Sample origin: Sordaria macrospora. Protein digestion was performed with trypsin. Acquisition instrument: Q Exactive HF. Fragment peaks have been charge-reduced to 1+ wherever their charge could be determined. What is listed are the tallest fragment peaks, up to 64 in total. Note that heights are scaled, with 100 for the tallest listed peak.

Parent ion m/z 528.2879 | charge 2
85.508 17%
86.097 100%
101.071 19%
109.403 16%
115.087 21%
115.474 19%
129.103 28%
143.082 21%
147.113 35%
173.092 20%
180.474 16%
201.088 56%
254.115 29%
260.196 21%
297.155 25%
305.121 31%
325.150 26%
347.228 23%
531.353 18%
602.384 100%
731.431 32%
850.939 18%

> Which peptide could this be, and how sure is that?
[-17.0265]-QAAAEALASLK
Match confidence: very high

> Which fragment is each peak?
147.113: y1 | 260.196: y2 | 347.228: y3 | 531.353: y5 | 602.384: y6 | 731.431: y7 | 254.115: b3 | 325.150: b4 | 129.103: y1-H2O | 297.155: a4 | 115.087: int(AA-CO) | 143.082: int(AA) | 173.092: int(AE-CO) | 201.088: int(AE) | 86.097: imm. L/I | 101.071: imm. Q

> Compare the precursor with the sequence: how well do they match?
Referenced to the computed m/z of 528.2902, the error is -4.4 ppm.

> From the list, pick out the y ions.
y1, y2, y3, y5, y6 and y7.